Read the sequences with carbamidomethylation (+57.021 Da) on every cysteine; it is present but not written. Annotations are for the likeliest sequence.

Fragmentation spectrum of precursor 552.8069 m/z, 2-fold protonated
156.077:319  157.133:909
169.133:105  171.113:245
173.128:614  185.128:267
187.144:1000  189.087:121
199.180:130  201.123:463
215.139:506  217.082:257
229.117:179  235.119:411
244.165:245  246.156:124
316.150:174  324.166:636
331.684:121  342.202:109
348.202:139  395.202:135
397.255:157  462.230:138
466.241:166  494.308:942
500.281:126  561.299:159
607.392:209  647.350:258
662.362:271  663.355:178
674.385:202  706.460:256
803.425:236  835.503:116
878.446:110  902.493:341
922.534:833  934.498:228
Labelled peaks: y1+ +H = 156.077 | y3+ +PA = 324.166 | y4+ +A = 395.202 | y5+ +A = 466.241 | y7+ +PV = 662.362 | y7++ = 331.684 | b2+ +TL = 215.139 | a2+ = 187.144 | int(LLD) = 342.202
Proposed peptides:
1. TLLDPVAAPAH - 99%
PTMs: none | Calculated mass: 1103.5975 Da | Precursor mass error: +1.6 ppm | Matched intensity: 27% | Bond coverage: 6 of 10 | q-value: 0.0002 | Protein: 7-alpha-hydroxysteroid dehydrogenase, putative (SPO3654, Q5LMA9) | Residues: 256-266 | Order taken from the database: T1-L2, L3-D4, P5-V6, P9-A10
Probable second peptide in the scan: TVVELVSEAR, 2+, precursor 551.81. Ions: b2+ = 201.123 | y2+ = 246.156 | y4+ = 462.230 | y5+ = 561.299 | y6+ = 674.385 | y7+ = 803.425 | y8+ = 902.493

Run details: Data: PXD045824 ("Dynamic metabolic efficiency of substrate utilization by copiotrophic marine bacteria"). The study's record names Alteromonas macleodii and Ruegeria pomeroyi DSS-3. The proteins underwent trypsin digestion. Data acquired on Orbitrap Fusion.